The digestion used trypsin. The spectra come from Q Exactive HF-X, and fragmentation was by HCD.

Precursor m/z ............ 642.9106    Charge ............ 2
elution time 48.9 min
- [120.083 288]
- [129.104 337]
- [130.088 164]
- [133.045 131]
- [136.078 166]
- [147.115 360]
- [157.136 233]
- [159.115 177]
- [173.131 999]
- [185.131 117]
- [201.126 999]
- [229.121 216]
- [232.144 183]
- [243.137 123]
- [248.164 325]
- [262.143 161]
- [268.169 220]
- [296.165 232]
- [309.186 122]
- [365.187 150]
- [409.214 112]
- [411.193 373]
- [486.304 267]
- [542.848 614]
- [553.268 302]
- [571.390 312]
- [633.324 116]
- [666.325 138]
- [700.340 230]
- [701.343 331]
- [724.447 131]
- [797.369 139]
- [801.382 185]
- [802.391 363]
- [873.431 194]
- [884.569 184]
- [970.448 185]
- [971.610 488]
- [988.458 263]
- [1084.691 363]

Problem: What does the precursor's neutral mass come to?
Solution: It comes to 1283.807 Da, via (m/z − 1.00728) × 2.

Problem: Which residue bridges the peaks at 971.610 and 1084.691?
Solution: Difference 113.081, in line with leucine or isoleucine (L/I) (residue mass 113.084).

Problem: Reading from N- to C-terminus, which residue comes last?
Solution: Lysine (K)

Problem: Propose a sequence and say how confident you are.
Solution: {"TVISGQKPLITK": "99%"}

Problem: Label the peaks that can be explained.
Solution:
  129.104 y1-H2O
  130.088 y1-NH3
  147.115 y1
  173.131 a2
  201.126 b2
  248.164 y2
  486.304 y9²⁺
  542.848 y10²⁺
  571.390 y5
  884.569 y8
  971.610 y9
  1084.691 y10

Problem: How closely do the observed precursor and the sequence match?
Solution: theoretical_mz=642.8979; error=+19.7 ppm.